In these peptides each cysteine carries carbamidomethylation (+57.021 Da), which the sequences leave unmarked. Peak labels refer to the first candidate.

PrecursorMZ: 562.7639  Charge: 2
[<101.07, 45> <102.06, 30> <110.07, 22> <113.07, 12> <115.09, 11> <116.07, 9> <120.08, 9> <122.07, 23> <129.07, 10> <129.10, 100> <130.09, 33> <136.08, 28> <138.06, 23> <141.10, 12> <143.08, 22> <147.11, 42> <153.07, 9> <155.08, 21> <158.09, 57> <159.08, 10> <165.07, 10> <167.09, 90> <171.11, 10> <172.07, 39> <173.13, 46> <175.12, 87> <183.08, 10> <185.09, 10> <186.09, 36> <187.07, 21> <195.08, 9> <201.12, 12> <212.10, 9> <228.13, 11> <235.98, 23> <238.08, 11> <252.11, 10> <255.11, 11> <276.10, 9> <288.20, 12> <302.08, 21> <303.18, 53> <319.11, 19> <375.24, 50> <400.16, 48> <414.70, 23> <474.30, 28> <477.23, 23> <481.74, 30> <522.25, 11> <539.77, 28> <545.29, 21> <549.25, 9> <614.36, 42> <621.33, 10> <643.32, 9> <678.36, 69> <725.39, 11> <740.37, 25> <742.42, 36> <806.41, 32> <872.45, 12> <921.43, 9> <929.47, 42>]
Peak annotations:
y1	175.12
y2	288.20
y3	375.24
y4	474.30
y5	621.33
y6	678.36
y7	806.41
y8²⁺	477.23
b2	172.07
b3	319.11
y1-NH3	158.09
y6-CH4SO	614.36
y7-CH4SO	742.42
b3-CH4SO	255.11
b3-NH3	302.08
imm(Q)	101.07
Sequence: GNM[+15.9949]QGM[+15.9949]VSIR
P(correct): 0.99
Mods: oxidation on M3 and oxidation on M6
Theoretical neutral mass: 1123.5114 Da
Mass error: +1.6 ppm
Share of listed intensity explained: 35%
Cleavages seen: 8 of 9
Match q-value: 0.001
From protein: CBS domain-containing protein (D9Q98_010188, A0A9D4YWD0)
Location: 186-195
Protein's organism: Chlorella vulgaris

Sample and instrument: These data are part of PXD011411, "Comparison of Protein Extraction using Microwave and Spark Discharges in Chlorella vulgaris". Biological source: Chlorella vulgaris. Sample details: material: whole cells; treatment: spark discharge; extract: pellet; time: directly processed. The protease here was trypsin. Mass spectrometer: Q Exactive. Fragmentation method: HCD.